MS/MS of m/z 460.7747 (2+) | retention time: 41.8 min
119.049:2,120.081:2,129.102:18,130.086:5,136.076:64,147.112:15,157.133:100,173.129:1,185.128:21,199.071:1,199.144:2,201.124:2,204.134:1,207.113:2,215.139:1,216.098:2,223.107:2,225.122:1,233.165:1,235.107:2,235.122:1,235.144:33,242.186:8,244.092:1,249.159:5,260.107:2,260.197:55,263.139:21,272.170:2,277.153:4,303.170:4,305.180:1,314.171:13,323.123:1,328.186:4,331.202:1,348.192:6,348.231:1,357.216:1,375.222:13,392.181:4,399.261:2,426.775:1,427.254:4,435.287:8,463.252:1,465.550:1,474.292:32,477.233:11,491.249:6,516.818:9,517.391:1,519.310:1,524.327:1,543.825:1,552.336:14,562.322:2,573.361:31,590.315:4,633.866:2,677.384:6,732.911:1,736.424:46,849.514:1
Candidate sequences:
  ALYVVDLK, 99%
PTMs: none | Chemical formula: C44H73N9O12 | Theoretical neutral mass: 919.5379 Da | Error: -3.3 ppm | Explained intensity: 84% | Bond coverage: 7 of 7 | Neutral mass: 919.535 Da | Residues the ladder does not order: none
Assigned peaks:
| m/z | ion |
|---|---|
| 147.112 | y1 |
| 260.197 | y2 |
| 375.222 | y3 |
| 474.292 | y4 |
| 573.361 | y5 |
| 736.424 | y6 |
| 849.514 | y7 |
| 185.128 | b2 |
| 348.192 | b3 |
| 129.102 | y1-18 |
| 130.086 | y1-17 |
| 242.186 | y2-18 |
| 357.216 | y3-18 |
| 157.133 | a2 |
| 199.144 | internal-VV |
| 235.144 | internal-YV-28 |
| 249.159 | internal-LY-28 |
| 263.139 | internal-YV |
| 277.153 | internal-LY |
| 314.171 | internal-VVD |
| 328.186 | internal-VDL |
| 427.254 | internal-VVDL |
| 477.233 | internal-YVVD |
| 136.076 | imm. Y |

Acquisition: The biological source of the sample is Homo sapiens. Fragmented by HCD.